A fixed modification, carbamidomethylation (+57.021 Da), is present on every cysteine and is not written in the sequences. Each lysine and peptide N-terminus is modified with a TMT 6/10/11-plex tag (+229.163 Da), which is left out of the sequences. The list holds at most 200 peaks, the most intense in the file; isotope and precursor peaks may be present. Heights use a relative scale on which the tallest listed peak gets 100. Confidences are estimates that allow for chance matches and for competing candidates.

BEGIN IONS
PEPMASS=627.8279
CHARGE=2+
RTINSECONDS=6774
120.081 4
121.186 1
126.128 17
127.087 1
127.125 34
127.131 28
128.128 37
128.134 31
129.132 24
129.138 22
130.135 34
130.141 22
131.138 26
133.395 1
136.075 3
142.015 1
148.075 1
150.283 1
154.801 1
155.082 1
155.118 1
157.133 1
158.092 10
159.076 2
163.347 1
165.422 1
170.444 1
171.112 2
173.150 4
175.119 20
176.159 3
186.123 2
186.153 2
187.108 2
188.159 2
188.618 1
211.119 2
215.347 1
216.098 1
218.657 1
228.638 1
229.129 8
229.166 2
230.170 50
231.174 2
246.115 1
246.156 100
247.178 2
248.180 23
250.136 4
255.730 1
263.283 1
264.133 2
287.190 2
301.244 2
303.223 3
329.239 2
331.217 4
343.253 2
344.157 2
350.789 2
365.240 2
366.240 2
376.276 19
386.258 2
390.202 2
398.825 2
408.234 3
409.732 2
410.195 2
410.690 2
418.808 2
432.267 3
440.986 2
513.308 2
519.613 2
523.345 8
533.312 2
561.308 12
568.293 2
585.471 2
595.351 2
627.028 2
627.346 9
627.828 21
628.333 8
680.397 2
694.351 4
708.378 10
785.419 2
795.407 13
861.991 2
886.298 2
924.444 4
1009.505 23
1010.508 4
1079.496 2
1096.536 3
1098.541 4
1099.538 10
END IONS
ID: TTEFSVDAR (near certain, 99%)
Modifications: only the fixed ones; Monoisotopic mass: 1253.6455 Da; Error: -3.4 ppm; Share of listed intensity explained: 76%; Protein's organism: Homo sapiens; Residues the ladder does not order: V6-D7
Peak identities: 120.081 imm F; 126.128 reporter; 127.125 reporter; 127.131 reporter; 128.128 reporter; 128.134 reporter; 129.132 reporter; 129.138 reporter; 130.135 reporter; 130.141 reporter; 131.138 reporter; 158.092 y1-NH3+; 175.119 y1+; 187.108 internal SV; 229.129 y2-NH3+; 230.170 cleaved tag; 231.174 cleaved tag isotope; 246.156 y2+; 303.223 a1+; 331.217 b1+; 344.157 y3-NH3+; 432.267 b2+; 533.312 a3+; 561.308 b3+; 627.828 precursor++; 628.333 precursor++ isotope; 694.351 y6+; 708.378 b4+; 795.407 b5+; 924.444 y8+; 1009.505 b7+; 1010.508 b7+ isotope

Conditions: Species: Homo sapiens. Experimental condition: material: lung tissue; clinical group: never-smoker lung adenocarcinoma without EGFR or ALK alteration; extract: tryptic peptides, high-pH reversed-phase fraction, global proteome; fraction: 24. Proteins were digested with trypsin. Spectra were acquired by HCD fragmentation; the instrument was Q Exactive.